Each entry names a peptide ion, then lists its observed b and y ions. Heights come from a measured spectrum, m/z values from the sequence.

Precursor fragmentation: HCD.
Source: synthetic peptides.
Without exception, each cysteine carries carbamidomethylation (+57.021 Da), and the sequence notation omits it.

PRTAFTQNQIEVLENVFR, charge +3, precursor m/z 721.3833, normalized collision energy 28
175.119:0.06 [y1]
254.161:0.05 [b2]
322.187:0.10 [y2]
337.685:0.02 [b6++]
355.209:0.01 [b3]
389.216:0.04 [y6++]
401.714:0.06 [b7++]
421.256:0.04 [y3]
426.246:0.06 [b4]
438.751:0.02 [y7++]
458.735:0.21 [b8++]
503.272:0.01 [y8++]
522.765:0.86 [b9++]
535.299:0.21 [y4]
559.814:0.02 [y9++]
573.314:0.19 [b5]
579.307:0.22 [b10++]
623.843:0.01 [y10++]
643.828:0.39 [b11++]
664.341:0.45 [y5]
674.362:0.13 [b6]
680.865:0.01 [y11++]
693.362:0.19 [b12++]
749.904:0.02 [b13++]
777.425:0.57 [y6]
802.421:0.27 [b7]
814.426:0.02 [b14++]
871.447:0.03 [b15++]
876.494:0.50 [y7]
916.464:0.16 [b8]
920.981:0.02 [b16++]
1005.536:1.00 [y8]
1044.522:0.24 [b9]
1118.620:0.37 [y9]
1157.606:0.07 [b10]
1246.679:0.04 [y10]
1286.649:0.05 [b11]
1360.722:0.03 [y11]
1385.717:0.02 [b12]

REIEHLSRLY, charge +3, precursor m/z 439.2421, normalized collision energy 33
182.081:0.05 [y1]
286.151:0.09 [b2]
295.165:0.03 [y2]
326.195:0.01 [y5++]
333.172:0.31 [b5++]
389.714:0.03 [b6++]
394.724:0.14 [y6++]
399.235:0.18 [b3]
433.230:0.07 [b7++]
451.266:0.02 [y3]
459.246:0.01 [y7++]
528.278:1.00 [b4]
538.298:0.69 [y4]
580.309:0.01 [y9++]
651.382:0.71 [y5]
665.337:0.23 [b5]
788.441:0.09 [y6]
865.453:0.01 [b7]
917.484:0.02 [y7]

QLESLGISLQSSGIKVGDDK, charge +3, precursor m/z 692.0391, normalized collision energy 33
147.113:0.27 [y1]
189.087:0.06 [y3++]
242.150:0.35 [b2]
262.140:0.78 [y2]
377.167:0.05 [y3]
416.232:0.02 [y8++]
434.188:0.42 [y4]
458.225:0.02 [b4]
459.748:0.02 [y9++]
503.264:0.13 [y10++]
533.257:0.43 [y5]
567.293:0.12 [y11++]
571.309:0.02 [b5]
623.836:0.21 [y12++]
628.330:0.08 [b6]
661.352:0.47 [y6]
667.352:0.60 [y13++]
723.894:0.12 [y14++]
741.414:0.02 [b7]
752.404:0.56 [y15++]
774.436:0.09 [y7]
808.946:0.16 [y16++]
831.457:0.31 [y8]
852.462:0.18 [y17++]
916.984:0.14 [y18++]
918.489:0.43 [y9]
1005.521:1.00 [y10]
1133.580:0.25 [y11]
1246.664:0.14 [y12]
1333.696:0.31 [y13]
1503.801:0.05 [y15]

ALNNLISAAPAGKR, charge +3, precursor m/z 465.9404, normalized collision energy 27
175.119:0.05 [y1]
185.128:0.31 [b2]
264.666:0.36 [y5++]
299.171:0.05 [b3]
300.185:0.10 [y6++]
335.703:0.06 [y7++]
360.235:0.06 [y3]
379.219:0.36 [y8++]
413.214:0.07 [b4]
431.272:0.06 [y4]
435.761:0.48 [y9++]
492.303:0.20 [y10++]
526.298:0.13 [b5]
528.325:0.82 [y5]
549.325:0.21 [y11++]
599.362:0.23 [y6]
606.346:1.00 [y12++]
639.382:0.02 [b6]
662.888:0.06 [y13++]
670.399:0.24 [y7]
726.414:0.02 [b7]
757.432:0.87 [y8]
797.452:0.02 [b8]
868.489:0.01 [b9]
870.516:0.33 [y9]
983.600:0.06 [y10]

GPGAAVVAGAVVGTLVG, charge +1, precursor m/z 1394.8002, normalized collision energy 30
283.140:0.13 [b4]
354.177:0.27 [b5]
453.246:0.86 [b6]
552.314:0.70 [b7]
623.351:0.56 [b8]
680.373:0.42 [b9]
751.410:0.96 [b10]
850.478:1.00 [b11]
949.547:0.50 [b12]
1006.568:0.11 [b13]
1107.616:0.14 [b14]

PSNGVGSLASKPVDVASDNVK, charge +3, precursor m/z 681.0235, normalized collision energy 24
147.113:0.13 [y1]
185.092:0.27 [b2]
246.181:0.03 [y2]
299.135:0.09 [b3]
356.156:0.15 [b4]
360.224:0.10 [y3]
455.225:0.33 [b5]
475.251:0.50 [y4]
512.246:0.03 [b6]
522.272:0.58 [y10++]
548.293:0.04 [b12++]
562.283:0.09 [y5]
586.320:0.08 [y11++]
597.828:0.02 [b13++]
599.278:0.06 [b7]
629.836:0.11 [y12++]
633.320:0.19 [y6]
655.341:0.14 [b14++]
665.354:0.18 [y13++]
704.875:0.04 [b15++]
712.362:0.12 [b8]
721.896:0.11 [y14++]
732.389:0.17 [y7]
740.394:0.05 [b16++]
765.412:0.16 [y15++]
783.400:0.11 [b9]
793.923:1.00 [y16++]
841.423:0.05 [b18++]
843.457:0.18 [y17++]
847.416:0.19 [y8]
870.432:0.16 [b10]
871.968:0.29 [y18++]
898.445:0.06 [b19++]
928.989:0.53 [y19++]
946.484:0.07 [y9]
947.979:0.03 [b20++]
972.505:0.48 [y20++]
998.527:0.13 [b11]
1043.537:0.63 [y10]
1258.664:0.03 [y12]
1329.701:0.02 [y13]
1442.785:0.02 [y14]

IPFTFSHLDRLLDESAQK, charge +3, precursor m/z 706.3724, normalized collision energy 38
147.113:1.00 [y1]
211.144:0.54 [b2]
275.171:0.31 [y2]
433.241:0.17 [y4]
459.260:0.29 [b4]
530.293:0.28 [y9++]
562.283:0.22 [y5]
644.349:0.22 [y11++]
712.878:0.17 [y12++]
756.394:0.23 [y13++]
829.928:0.20 [y14++]
830.420:0.16 [b7]
880.452:0.23 [y15++]
953.987:0.20 [y16++]
1059.579:0.14 [y9]
1174.606:0.10 [y10]
1287.690:0.16 [y11]